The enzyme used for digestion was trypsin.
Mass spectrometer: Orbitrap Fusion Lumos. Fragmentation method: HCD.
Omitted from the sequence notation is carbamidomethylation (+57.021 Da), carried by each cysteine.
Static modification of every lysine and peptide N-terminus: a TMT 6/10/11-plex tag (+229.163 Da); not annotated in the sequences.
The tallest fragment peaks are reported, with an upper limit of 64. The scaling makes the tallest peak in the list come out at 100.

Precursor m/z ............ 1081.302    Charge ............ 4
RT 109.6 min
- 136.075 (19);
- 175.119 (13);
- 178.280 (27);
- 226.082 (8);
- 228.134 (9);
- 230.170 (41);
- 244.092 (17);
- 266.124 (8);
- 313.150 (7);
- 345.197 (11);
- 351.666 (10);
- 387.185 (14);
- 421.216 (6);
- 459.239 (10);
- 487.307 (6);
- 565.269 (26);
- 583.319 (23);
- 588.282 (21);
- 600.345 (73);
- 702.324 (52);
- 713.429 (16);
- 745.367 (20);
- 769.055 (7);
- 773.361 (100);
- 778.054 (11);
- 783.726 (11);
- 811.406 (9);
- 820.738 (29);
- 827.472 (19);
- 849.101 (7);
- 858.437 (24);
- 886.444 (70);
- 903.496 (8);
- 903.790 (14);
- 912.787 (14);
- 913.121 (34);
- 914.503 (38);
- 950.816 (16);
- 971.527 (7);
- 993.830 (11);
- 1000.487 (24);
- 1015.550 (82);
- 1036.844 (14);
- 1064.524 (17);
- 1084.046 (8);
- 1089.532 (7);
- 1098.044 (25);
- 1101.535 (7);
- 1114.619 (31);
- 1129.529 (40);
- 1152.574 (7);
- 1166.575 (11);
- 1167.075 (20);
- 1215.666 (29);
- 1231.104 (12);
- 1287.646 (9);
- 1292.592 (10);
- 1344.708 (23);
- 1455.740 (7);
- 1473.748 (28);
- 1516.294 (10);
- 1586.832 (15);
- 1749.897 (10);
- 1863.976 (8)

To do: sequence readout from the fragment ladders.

From precursor m/z 1081.302 and charge 4+, the neutral mass comes to 4321.179 Da.

The y series goes from the C-terminus, and its starting value is water plus a proton (19.018):
y1 175.119: +156.101 = R
y? 600.345: +425.226 = an open gap
y? 713.429: +113.084 = L/I
y? 827.472: +114.043 = N
y? 914.503: +87.031 = S
y? 1015.550: +101.047 = T
y? 1114.619: +99.069 = V
y? 1215.666: +101.047 = T
y? 1344.708: +129.042 = E
y? 1473.748: +129.040 = E
y? 1586.832: +113.084 = L/I
y? 1749.897: +163.065 = Y
MH+ exceeds the last y ion by 2572.29, corresponding to an open gap

b ions in order from the N-terminus, measured from a proton (1.007):
b1 345.197: +344.190 = D with the terminal +229.16
b2 459.239: +114.042 = N
b3 588.282: +129.043 = E
b4 702.324: +114.042 = N
b5 773.361: +71.037 = A
b6 886.444: +113.083 = L/I
b7 1000.487: +114.043 = N
b8 1129.529: +129.042 = E
b9 1292.592: +163.063 = Y

From b 1292.592, y 1749.897 and the neutral mass: 1280.70 = an open gap

Combined: DNENALNEY[gap 1280.70]YLEETVTSNL[gap 425.226]R. These steps give only the mass of each gap. Read L as L or I.

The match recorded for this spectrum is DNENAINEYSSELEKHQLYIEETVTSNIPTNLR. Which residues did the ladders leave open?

Gap 1280.70 -> SSELEK(+229.16)HQL (1280.693)
Gap 425.226 -> PTNL (425.227)
The whole peptide comes to 4321.176 Da, against 4321.179 measured.

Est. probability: 99%
Labelled peaks: Y immonium 136.075 | y1 175.119 | int(NE-H2O) 226.082 | int(IN) 228.134 | intact tag 230.170 | int(NE) 244.092 | int(HQ) 266.124 | int(PTN) 313.150 | b1 345.197 | b2 459.239 | int(EK) 487.307 | y5-NH3 583.319 | b3 588.282 | y5 600.345 | b4 702.324 | y6 713.429 | a5 745.367 | b5 773.361 | b16^3 778.054 | b17^3 820.738 | y7 827.472 | b18^3 858.437 | b6 886.444 | b19^3 912.787 | b19^3 M+1 913.121 | y8 914.503 | b7 1000.487 | y9 1015.550 | b15-NH3^2 1089.532 | b15^2 1098.044 | a8 1101.535 | y10 1114.619 | b8 1129.529 | b16^2 1166.575 | b16^2 M+1 1167.075 | y11 1215.666 | b9 1292.592 | y12 1344.708 | y13-H2O 1455.740 | y13 1473.748 | y14 1586.832 | y15 1749.897